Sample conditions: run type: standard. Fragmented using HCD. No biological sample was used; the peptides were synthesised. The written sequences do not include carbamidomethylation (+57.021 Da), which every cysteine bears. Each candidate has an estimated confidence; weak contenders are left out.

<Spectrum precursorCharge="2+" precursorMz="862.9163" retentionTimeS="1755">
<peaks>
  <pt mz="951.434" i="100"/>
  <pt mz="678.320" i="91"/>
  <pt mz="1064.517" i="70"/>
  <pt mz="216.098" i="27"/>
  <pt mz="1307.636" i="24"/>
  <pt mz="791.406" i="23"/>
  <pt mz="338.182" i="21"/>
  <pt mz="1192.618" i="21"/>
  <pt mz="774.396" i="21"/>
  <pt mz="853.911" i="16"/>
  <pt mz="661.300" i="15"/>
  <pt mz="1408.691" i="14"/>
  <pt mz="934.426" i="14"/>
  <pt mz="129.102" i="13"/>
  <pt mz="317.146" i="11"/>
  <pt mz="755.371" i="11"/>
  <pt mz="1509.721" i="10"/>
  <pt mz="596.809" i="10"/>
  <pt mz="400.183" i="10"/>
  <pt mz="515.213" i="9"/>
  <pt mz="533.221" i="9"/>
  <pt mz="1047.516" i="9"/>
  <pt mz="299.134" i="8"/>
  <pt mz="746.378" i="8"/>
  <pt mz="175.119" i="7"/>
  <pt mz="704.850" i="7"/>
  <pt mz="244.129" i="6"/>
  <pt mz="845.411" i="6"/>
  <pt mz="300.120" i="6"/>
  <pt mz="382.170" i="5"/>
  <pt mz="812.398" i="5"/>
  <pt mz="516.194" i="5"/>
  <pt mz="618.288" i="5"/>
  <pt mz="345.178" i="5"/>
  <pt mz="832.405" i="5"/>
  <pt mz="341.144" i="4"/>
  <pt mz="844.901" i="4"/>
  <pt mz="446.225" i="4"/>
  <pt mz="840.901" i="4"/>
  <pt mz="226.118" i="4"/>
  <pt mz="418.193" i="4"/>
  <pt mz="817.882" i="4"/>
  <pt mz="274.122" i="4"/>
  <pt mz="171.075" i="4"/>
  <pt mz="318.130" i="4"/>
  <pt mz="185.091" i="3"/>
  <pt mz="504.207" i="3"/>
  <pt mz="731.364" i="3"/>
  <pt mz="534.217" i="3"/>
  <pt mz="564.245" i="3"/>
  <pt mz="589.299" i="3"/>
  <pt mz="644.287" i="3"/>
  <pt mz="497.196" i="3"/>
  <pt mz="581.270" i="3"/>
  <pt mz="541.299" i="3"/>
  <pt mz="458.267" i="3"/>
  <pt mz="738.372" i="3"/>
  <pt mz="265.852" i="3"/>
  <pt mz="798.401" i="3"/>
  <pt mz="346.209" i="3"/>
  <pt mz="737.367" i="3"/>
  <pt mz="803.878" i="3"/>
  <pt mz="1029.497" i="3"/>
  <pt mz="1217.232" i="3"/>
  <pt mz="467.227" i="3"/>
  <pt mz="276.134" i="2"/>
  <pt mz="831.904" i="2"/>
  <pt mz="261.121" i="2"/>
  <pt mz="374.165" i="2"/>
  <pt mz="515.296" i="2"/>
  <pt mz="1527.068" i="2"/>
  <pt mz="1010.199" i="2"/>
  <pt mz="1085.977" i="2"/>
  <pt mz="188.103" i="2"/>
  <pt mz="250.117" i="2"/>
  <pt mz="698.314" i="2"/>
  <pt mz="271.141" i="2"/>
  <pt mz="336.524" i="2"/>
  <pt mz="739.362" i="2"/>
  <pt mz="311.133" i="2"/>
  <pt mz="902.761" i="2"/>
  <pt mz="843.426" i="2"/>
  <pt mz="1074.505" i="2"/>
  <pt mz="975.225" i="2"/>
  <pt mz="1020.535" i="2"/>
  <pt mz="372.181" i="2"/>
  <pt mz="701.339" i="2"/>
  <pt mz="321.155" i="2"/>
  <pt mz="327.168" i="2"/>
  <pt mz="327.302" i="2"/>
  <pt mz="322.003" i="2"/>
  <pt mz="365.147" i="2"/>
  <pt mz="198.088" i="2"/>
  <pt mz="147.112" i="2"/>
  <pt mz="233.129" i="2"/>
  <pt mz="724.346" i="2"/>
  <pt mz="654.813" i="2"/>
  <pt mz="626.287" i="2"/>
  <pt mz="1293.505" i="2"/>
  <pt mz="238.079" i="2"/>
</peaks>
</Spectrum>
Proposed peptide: TNTTDKICIPNEYR - near certain, 99%
Mods: only the fixed ones; Elemental formula: C72H117N21O26S; Calculated monoisotopic mass: 1723.8199 Da; Precursor mass error: -1.1 ppm; Matched intensity: 80%; Bonds covered: 13 of 13
What each peak is: [(175.119, "y1"), (338.182, "y2"), (467.227, "y3"), (581.270, "y4"), (678.320, "y5"), (791.406, "y6"), (951.434, "y7"), (1064.517, "y8"), (1192.618, "y9"), (596.809, "y9(2+)"), (1307.636, "y10"), (1408.691, "y11"), (704.850, "y11(2+)"), (1509.721, "y12"), (755.371, "y12(2+)"), (812.398, "y13(2+)"), (216.098, "b2"), (317.146, "b3"), (418.193, "b4"), (533.221, "b5"), (774.396, "b7"), (934.426, "b8"), (1047.516, "b9"), (321.155, "y2-17"), (564.245, "y4-17"), (661.300, "y5-17"), (803.878, "y13-17(2+)"), (198.088, "b2-18"), (299.134, "b3-18"), (300.120, "b3-17"), (400.183, "b4-18"), (515.213, "b5-18"), (516.194, "b5-17"), (644.287, "b6-17"), (1029.497, "b9-18"), (188.103, "a2"), (853.911, "prec-18(2+)"), (244.129, "internal-DK"), (274.122, "internal-IC"), (318.130, "internal-TTD"), (327.168, "internal-TDK-18"), (341.144, "internal-PNE"), (345.178, "internal-TDK"), (446.225, "internal-TTDK"), (504.207, "internal-PNEY")]